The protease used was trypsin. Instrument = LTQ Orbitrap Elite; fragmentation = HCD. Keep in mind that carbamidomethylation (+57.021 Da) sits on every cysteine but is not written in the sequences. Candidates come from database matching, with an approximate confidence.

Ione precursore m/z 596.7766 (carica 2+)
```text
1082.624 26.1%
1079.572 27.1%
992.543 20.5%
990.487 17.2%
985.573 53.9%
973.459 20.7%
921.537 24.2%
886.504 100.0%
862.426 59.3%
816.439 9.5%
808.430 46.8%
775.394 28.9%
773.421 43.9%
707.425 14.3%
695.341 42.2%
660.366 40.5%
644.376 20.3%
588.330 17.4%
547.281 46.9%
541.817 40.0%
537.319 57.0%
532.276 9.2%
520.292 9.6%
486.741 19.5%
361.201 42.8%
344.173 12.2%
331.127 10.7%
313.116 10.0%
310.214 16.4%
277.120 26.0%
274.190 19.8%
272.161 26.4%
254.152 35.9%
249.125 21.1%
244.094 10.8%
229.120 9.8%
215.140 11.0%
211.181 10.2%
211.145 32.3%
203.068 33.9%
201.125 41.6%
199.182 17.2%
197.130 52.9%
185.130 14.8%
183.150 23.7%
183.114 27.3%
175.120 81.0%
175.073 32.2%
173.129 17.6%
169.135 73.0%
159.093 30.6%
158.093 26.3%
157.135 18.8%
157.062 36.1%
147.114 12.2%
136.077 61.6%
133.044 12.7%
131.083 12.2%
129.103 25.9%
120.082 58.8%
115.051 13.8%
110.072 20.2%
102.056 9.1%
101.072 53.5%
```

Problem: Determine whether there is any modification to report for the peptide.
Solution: No, none to report.

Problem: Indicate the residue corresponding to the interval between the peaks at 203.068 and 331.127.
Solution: Here the gap is 128.059, a match for glutamine (Q) with its residue mass of 128.059.

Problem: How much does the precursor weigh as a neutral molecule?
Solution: Mass (neutral) 1191.539 Da, computed as (m/z − 1.00728) × 2.

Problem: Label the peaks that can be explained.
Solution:
y1 175.12
y2 361.20
y3 547.28
y4 660.37
y5 775.39
y6 862.43
y7 990.49
b2 203.07
b3 331.13
y1-NH3 158.09
y2-NH3 344.17
y7-NH3 973.46
y7-H2O^2 486.74
b3-H2O 313.12
a2 175.07
Imm-Q 101.07
Imm-W 159.09

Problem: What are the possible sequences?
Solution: SDQSDLWWR
Confidence: firm, 99%
Likely co-fragmented peptide: ISALIYEEVR (2+), giving b2 201.13, b3 272.16, y2 274.19, y4 532.28, y5 695.34, y6 808.43, y8 992.54